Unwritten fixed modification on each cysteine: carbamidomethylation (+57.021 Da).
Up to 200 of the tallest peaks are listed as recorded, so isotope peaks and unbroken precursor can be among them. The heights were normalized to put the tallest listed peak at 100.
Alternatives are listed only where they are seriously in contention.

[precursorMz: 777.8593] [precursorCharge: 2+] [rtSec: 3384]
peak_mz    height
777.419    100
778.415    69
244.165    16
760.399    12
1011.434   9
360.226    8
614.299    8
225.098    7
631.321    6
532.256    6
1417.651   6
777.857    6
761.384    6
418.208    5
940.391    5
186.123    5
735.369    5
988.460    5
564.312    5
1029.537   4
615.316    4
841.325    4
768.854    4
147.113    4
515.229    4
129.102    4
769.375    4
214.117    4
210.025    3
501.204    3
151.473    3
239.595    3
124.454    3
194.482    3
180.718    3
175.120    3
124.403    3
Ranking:
1. HSQDVNCVAWNPK, very high, 99%
Mods: only the fixed ones
Calculated mass: 1553.7045 Da
Bond coverage: 8 of 12
From protein: Probable cytosolic iron-sulfur protein assembly protein CIAO1 (CIAO1, O76071)
Residues: 302-314
Measured neutral mass: 1553.704 Da
Annotation: 244.165 y2 | 1011.434 b9 | 225.098 b2 | 1417.651 y12 | 777.857 p++ | 940.391 b8 | 988.460 y8 | 841.325 b7 | 768.854 p-H2O++ | 147.113 y1 | 129.102 y1-H2O

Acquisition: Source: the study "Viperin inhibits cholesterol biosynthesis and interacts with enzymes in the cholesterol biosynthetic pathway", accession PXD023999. Species: Homo sapiens. Proteins were subjected to digestion with trypsin. MS2 spectra: HCD, acquired on Orbitrap Fusion.